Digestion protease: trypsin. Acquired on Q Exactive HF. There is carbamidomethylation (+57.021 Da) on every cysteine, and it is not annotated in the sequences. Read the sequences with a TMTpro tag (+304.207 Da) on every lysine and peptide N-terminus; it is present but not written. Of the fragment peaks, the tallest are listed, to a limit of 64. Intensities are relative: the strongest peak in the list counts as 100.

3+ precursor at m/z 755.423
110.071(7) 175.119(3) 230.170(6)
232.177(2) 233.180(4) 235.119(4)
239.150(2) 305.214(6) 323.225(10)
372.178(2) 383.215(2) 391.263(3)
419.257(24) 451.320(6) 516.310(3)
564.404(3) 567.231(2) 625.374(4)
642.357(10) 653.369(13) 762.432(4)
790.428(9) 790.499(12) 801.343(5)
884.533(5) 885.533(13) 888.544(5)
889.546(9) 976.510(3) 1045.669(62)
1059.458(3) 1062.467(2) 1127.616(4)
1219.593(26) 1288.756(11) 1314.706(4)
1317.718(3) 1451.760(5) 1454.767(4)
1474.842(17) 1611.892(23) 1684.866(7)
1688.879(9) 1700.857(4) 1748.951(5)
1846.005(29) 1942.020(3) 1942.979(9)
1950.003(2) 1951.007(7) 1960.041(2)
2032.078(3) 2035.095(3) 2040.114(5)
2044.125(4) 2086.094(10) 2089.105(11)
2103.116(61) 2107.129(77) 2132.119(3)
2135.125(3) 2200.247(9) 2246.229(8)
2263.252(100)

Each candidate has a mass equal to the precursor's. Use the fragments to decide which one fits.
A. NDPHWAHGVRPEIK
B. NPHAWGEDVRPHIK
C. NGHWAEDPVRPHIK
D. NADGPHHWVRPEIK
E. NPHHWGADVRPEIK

Answer: E
A count of matched b and y ions gives 8 for A, 9 for B, 5 for C, 8 for D and 16 for E.

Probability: 99%
Peak assignments: H immonium 110.07, cleaved tag 305.21, internal-PHH 372.18, a1 391.26, b1 419.26, y1 451.32, b2 516.31, y2 564.40, a3 625.37, b3 653.37, a4 762.43, b4 790.43, y4 790.50, b5 976.51, y6 1045.67, b8 1219.59, y9 1288.76, y10 1474.84, y11 1611.89, b12 1700.86, y12 1748.95, y13 1846.01